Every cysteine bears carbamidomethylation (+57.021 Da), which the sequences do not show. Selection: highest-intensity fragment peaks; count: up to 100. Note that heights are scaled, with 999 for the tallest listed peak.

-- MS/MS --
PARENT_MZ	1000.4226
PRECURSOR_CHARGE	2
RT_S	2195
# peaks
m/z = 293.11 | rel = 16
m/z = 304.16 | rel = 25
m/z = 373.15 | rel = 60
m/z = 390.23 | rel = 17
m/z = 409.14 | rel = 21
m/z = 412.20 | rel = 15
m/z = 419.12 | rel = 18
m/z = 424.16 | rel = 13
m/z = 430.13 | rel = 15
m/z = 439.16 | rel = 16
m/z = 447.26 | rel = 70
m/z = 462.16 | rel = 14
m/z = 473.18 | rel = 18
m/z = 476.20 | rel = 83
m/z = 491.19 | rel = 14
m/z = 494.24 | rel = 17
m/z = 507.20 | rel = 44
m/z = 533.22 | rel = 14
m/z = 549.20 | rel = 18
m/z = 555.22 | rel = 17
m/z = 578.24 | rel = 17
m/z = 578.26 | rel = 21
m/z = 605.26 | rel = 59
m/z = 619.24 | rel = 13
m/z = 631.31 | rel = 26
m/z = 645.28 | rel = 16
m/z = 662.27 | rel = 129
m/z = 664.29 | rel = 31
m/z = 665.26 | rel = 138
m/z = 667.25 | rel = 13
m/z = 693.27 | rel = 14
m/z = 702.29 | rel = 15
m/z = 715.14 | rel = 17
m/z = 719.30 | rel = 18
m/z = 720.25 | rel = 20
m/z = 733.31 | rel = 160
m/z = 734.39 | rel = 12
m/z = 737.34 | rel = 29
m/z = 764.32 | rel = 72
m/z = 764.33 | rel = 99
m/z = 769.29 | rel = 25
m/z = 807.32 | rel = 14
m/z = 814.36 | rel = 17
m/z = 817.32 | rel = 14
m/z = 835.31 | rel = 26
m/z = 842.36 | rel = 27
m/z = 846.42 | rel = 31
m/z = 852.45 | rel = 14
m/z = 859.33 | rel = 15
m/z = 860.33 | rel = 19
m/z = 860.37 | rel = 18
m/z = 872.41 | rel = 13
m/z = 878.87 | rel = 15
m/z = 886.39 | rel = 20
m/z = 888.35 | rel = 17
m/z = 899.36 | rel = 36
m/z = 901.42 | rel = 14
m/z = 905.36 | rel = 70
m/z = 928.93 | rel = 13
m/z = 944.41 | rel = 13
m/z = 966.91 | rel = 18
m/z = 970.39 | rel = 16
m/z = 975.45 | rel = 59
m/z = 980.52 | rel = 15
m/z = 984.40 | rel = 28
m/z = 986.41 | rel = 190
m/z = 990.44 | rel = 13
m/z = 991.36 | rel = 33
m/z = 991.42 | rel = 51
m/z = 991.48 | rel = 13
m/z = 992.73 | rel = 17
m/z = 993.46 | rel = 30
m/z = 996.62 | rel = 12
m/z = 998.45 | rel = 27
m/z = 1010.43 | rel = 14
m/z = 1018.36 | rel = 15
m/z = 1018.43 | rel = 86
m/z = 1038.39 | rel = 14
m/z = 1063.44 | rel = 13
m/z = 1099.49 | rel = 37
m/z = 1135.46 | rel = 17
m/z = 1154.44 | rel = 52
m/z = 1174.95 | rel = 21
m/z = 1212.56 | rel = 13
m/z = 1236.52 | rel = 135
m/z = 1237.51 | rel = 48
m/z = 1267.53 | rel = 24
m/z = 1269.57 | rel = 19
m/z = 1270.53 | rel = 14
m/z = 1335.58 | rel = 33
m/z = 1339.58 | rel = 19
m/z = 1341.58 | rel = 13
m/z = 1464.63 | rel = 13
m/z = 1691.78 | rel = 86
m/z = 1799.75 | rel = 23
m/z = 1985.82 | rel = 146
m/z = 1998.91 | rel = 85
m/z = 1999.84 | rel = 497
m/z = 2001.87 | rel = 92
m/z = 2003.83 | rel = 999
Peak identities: 304.16 y2+; 373.15 b3+; 476.20 y4+; 605.26 y5+; 662.27 y6+; 665.26 b5+; 733.31 y7+; 764.33 b6+; 814.36 y14++; 975.45 y9+; 991.42 precursor-H2O++; 1135.46 y10+; 1154.44 b9+; 1236.52 y11+; 1267.53 b10+; 1335.58 y12+; 1464.63 y13+; 1999.84 precursor+
Best hit: AWDYEVTCEIAGEGDER
Confidence in the match: 99%
Could also be: none in contention
Modifications: only the fixed ones
Explained intensity: 33%
Backbone bonds with an ion: 12 of 16
Taxon: Caulobacter vibrioides
Measured neutral mass: 1998.831 Da

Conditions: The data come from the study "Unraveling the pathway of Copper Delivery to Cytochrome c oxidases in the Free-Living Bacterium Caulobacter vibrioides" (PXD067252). This sample is of Caulobacter vibrioides NA1000 origin. Sample details: strain: NA1000; material: whole cells. The protease here was trypsin. Run on timsTOF Pro.